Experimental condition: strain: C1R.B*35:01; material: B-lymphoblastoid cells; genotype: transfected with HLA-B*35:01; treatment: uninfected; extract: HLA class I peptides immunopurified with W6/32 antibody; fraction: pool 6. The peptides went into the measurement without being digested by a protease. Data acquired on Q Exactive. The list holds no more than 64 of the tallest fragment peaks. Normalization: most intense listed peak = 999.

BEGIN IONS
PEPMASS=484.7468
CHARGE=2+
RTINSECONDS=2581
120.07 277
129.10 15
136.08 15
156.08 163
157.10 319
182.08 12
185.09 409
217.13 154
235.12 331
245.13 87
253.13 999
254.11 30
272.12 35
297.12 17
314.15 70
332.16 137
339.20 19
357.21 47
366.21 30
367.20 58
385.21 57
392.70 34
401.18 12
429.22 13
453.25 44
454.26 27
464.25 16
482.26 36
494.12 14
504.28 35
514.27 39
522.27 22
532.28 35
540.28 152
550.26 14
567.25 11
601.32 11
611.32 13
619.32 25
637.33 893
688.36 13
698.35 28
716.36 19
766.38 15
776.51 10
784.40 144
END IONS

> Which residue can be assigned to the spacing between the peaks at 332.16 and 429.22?
Taking the difference yields 97.06, in agreement with proline (P), residue mass 97.05.

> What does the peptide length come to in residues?
Length: 9 residues.

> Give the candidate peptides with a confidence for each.
SPFPSSIPH
Confidence: 99%
Not ruled out: n/a

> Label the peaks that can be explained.
253.13 is y2, 637.33 is y6, 185.09 is b2, 235.12 is y2-H2O, 157.10 is a2, 156.08 is y1, 217.13 is PF-CO internal, 540.28 is y5, 784.40 is y7, 332.16 is b3, 245.13 is PF internal, 314.15 is b3-H2O, 385.21 is PSSI internal, 453.25 is y4, 482.26 is PSSIP internal, 272.12 is PSS internal, 392.70 is y7++, 254.11 is PSS-H2O internal, 366.21 is y3, 698.35 is b7-H2O, 619.32 is y6-H2O, 522.27 is y5-H2O, 716.36 is b7, 766.38 is y7-H2O, 688.36 is a7, 429.22 is b4

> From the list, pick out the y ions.
y1, y2, y3, y4, y5, y6 and y7.

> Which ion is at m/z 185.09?
The identity of the m/z 185.09 peak is b2: the first 2 residues (SP), charge 1+.

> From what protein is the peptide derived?
Dymeclin (DYM, Q7RTS9), residues 318 to 326.